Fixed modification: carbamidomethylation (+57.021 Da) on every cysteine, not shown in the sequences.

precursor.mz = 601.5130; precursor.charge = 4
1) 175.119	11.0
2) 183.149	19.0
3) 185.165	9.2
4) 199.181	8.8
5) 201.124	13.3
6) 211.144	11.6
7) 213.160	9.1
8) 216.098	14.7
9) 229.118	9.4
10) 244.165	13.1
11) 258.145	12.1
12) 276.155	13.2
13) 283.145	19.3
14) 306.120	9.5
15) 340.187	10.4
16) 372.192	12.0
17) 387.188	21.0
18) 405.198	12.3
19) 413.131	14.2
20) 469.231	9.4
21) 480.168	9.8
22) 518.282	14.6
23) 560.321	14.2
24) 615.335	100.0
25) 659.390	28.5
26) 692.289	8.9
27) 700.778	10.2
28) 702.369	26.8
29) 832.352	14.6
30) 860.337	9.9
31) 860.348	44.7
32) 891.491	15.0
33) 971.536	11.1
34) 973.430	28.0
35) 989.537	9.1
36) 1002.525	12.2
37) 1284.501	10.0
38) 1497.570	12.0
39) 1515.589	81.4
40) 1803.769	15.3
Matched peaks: no assignments
Call: no confident match
Measured neutral mass: 2402.023 Da

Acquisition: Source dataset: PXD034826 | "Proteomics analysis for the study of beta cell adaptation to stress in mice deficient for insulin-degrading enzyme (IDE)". The sample was sourced from Mus musculus. The study asks how deficiency of insulin-degrading enzyme (IDE) affects protein homeostasis and the unfolded protein response in pancreatic beta cells. Islets from three IDE knockout and three wild-type non-obese diabetic (NOD) mice were compared by label-free proteomics, each sample injected three times. Recorded for this sample: strain: NOD; material: pancreatic islets. The protease here was trypsin. The mass spectrometer used for acquisition was timsTOF. Processing: isotope clusters collapsed and converted to charge 1; other peaks left as measured.